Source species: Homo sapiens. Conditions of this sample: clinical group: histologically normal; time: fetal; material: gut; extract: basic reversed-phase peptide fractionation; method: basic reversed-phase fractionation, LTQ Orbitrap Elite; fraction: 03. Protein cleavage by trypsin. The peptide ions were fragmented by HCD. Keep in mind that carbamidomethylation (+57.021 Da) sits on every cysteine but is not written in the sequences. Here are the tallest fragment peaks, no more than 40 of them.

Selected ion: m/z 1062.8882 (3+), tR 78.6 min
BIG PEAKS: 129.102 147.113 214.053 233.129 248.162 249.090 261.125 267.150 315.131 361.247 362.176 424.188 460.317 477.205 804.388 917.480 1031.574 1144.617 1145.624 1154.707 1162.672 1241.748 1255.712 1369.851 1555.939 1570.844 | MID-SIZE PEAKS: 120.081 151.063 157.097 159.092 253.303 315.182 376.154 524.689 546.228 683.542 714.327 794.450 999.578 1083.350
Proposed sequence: TM[Oxidation]LDSLWAAGQELQAWKSPGADLLQVLTK, 0.90
Calculated mass: 3185.6431 Da; Mass error: -0.1 ppm; Bonds covered: 7 of 28; Protein's organism: Homo sapiens; Measured neutral mass: 3185.643 Da
Fragment matches:
129.10 → y1-H2O
147.11 → y1
159.09 → immonium W
248.16 → y2
249.09 → b2
315.13 → int. GQE
361.25 → y3
362.18 → b3
376.15 → int. M[Oxidation]LD
460.32 → y4
477.21 → b4
546.23 → b5-H2O